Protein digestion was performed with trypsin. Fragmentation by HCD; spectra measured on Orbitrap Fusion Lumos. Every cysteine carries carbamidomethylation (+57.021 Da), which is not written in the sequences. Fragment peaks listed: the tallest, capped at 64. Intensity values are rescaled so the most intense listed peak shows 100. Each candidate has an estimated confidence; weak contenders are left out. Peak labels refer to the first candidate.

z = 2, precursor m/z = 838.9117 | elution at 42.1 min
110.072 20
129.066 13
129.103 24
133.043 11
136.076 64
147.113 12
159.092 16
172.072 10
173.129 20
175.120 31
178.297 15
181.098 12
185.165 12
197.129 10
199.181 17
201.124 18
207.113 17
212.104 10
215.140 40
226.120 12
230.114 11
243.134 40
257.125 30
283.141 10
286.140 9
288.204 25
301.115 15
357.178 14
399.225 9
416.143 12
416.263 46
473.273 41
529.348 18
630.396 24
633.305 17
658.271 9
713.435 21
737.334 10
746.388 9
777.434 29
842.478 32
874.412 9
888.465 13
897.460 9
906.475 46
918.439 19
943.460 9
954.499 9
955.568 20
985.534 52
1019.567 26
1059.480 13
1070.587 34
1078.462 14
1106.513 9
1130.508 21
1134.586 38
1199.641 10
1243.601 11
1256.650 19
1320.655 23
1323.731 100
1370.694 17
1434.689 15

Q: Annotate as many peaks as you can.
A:
y1: 175.120
a2: 215.140
b2: 243.134
y2: 288.204
internal-ENG: 301.115
b3: 357.178
internal-NGED: 416.143
y3: 416.263
y4: 529.348
y5: 630.396
b6: 658.271
y6-CH4SO: 713.435
y6: 777.434
y7-CH4SO: 842.478
y7-H2O: 888.465
y7: 906.475
y8: 1019.567
y9-CH4SO: 1070.587
y9: 1134.586
y11-CH4SO: 1256.650
y11: 1320.655
y12-CH4SO: 1370.694
y12: 1434.689

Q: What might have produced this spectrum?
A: LENGEDLEM[Oxidation]TIQLR, very high

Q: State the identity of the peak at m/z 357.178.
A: What appears at m/z 357.178 is b3, namely the first 3 residues (LEN), charge 1+.